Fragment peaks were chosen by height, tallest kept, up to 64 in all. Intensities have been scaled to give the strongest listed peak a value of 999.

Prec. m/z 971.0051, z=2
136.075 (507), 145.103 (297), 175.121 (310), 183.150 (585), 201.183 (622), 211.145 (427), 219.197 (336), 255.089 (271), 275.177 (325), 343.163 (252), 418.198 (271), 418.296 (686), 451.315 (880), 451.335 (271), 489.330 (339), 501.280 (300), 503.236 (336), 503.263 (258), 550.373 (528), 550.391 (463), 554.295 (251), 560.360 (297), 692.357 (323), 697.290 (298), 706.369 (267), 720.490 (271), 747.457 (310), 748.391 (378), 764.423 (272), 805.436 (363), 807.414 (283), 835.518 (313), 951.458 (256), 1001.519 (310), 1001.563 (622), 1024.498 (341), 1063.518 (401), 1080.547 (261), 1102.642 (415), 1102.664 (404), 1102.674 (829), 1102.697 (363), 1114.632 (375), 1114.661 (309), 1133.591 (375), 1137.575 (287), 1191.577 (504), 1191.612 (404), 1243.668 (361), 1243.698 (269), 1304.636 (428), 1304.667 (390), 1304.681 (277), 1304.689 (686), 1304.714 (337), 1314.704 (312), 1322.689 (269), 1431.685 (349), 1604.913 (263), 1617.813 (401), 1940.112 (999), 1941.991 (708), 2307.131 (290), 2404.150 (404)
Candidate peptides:
1) (+304.21)-SIGDAGPVIEAGGIFAY (prob. 0.60)
2) (+304.21)-ISMSMNHK(+304.21)NNR at M+1 (prob. 0.10)
3) another sequence or form (prob. 0.30)
Assigned peaks (best match): imm(Y) at 136.075 | b6 at 805.436 | b8 at 1001.563 | b9 at 1114.632 | b10 at 1243.698 | b11 at 1314.704

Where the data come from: The sample material stems from Arachis hypogaea. Sample conditions: run type: fraction series; material: shell; extract: high-pH reversed-phase peptide fraction; itraq channels: mixed treatment conditions. Protease used: trypsin. The data come from TripleTOF 5600.